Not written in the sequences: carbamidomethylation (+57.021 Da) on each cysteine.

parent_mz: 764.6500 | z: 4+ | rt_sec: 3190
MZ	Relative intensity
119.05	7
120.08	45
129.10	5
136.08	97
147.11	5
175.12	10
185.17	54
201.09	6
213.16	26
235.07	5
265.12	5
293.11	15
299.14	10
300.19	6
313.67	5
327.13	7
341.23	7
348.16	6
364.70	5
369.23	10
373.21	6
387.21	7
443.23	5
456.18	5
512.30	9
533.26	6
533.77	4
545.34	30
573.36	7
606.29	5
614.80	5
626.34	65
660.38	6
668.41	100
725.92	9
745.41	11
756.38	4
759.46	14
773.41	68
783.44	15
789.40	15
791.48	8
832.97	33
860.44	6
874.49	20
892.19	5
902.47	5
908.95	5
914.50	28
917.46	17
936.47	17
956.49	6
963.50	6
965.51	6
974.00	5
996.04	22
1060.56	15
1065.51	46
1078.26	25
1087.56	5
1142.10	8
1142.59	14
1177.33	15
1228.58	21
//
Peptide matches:
* RALGNNFYEYYVDDPPRIVLDKLER, 99%
Mods: none
Monoisotopic mass: 3054.5563 Da
Precursor error: +4.8 ppm
Bond coverage: 13 of 24
Assignments:
Imm-F: 120.08
Imm-Y: 136.08
y_1: 175.12
int. IV-CO: 185.17
int. IV: 213.16
int. YE-CO: 265.12
int. YE: 293.11
int. YY-CO: 299.14
b_6++: 313.67
int. YY: 327.13
b_3: 341.23
b_7++: 387.21
int. YEY: 456.18
b_5: 512.30
b_9++: 533.26
y_4: 545.34
b_10++: 614.80
b_6: 626.34
y_11++: 668.41
y_12++: 725.92
a_7: 745.41
b_7-NH3: 756.38
b_7: 773.41
y_13++: 783.44
y_14++: 832.97
y_15++: 914.50
b_8: 936.47
y_16++: 996.04
y_17++: 1060.56
b_9: 1065.51
y_18++: 1142.10
b_10: 1228.58

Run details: Sample organism: Homo sapiens. Proteins were cut into peptides with trypsin. These are HCD spectra.